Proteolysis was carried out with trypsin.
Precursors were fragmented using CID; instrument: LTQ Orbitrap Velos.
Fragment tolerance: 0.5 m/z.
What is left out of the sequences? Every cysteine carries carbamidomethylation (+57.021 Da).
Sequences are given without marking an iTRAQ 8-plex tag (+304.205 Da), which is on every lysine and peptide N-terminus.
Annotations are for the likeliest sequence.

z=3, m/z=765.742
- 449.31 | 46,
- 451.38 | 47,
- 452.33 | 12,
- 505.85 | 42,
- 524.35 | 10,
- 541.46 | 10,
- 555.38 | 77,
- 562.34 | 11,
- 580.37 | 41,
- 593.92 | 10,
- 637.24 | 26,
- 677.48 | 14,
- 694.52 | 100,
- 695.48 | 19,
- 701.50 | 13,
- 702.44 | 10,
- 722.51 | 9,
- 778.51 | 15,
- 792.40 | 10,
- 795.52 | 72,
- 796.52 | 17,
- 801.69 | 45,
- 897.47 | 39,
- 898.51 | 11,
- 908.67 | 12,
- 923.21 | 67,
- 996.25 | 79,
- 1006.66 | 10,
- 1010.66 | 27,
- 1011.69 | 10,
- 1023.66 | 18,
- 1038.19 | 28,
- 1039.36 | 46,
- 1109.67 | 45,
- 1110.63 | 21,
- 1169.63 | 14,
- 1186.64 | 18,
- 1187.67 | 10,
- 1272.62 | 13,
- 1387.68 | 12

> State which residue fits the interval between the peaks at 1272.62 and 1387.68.
The interval measures 115.06 and matches aspartate (D), residue mass 115.03.

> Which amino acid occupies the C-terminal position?
Residue: lysine (K).

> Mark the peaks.
451.38: y1, 795.52: y4, 908.67: y5, 1023.66: y6, 1186.64: y7, 593.92: y7^2+, 897.47: b6, 449.31: b6^2+, 1010.66: b7, 505.85: b7^2+, 1109.67: b8, 555.38: b8^2+, 1272.62: b9, 1387.68: b10, 801.69: b12^2+, 923.21: b14^2+, 677.48: y3-NH3, 778.51: y4-NH3, 1006.66: y6-NH3, 1169.63: y7-NH3, 792.40: b12-H2O^2+, 722.51: a5, 562.34: b3-H2O or y2-H2O, 580.37: y2 or b3, 637.24: b9^2+ or b4, 694.52: y3 or b10^2+, 452.33: y1 isotope, 796.52: y4 isotope, 898.51: b6 isotope, 1011.69: b7 isotope, 1110.63: b8 isotope, 1187.67: y7 isotope

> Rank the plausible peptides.
GAM(+15.99)GIM(+15.99)LVYDITNEK (0.99)

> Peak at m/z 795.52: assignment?
m/z 795.52: y4, the last 4 residues (TNEK), charge 1+.

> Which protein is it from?
Ras-related protein Rab-8A (Rab8a, P35280, Rattus norvegicus), residues 80 to 94; it is shared, with other genes numbering 1.

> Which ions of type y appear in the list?
y1, y4, y5, y6 and y7.